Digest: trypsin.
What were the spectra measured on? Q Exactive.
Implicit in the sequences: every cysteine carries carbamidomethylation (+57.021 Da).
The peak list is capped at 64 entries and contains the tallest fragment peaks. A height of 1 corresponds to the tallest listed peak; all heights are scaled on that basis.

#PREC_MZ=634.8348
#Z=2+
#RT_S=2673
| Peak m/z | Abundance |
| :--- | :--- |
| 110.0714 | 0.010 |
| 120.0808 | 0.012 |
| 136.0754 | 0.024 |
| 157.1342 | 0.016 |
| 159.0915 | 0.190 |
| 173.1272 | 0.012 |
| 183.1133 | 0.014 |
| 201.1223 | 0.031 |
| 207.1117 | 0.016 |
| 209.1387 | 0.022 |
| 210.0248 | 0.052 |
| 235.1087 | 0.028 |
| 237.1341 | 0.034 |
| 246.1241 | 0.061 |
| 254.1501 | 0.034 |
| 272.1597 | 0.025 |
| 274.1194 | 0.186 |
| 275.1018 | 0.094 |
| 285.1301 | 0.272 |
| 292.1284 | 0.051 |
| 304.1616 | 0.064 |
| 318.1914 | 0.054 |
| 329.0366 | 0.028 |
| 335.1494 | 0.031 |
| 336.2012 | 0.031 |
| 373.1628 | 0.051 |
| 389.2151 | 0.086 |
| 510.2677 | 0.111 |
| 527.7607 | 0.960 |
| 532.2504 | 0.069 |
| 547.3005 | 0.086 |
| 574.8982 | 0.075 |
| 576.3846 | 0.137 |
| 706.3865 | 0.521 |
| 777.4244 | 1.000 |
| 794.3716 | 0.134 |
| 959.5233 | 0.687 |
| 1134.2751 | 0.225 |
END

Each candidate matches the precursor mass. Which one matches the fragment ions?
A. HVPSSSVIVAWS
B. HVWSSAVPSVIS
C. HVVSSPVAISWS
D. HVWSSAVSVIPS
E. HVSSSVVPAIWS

Best fit: C
b and y ions matched: 2 for A, 1 for B, 8 for C, 1 for D and 2 for E.

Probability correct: 99%
Peak assignments:
H immonium	110.0714
W immonium	159.0915
int IS-CO	173.1272
int IS-H2O	183.1133
int IS	201.1223
a2	209.1387
b2	237.1341
int AIS-H2O	254.1501
int AIS	272.1597
y2-H2O	274.1194
y2	292.1284
b6++	304.1616
b3-H2O	318.1914
b3	336.2012
b8++	389.2151
b5	510.2677
b7	706.3865
b8	777.4244
b10-H2O	959.5233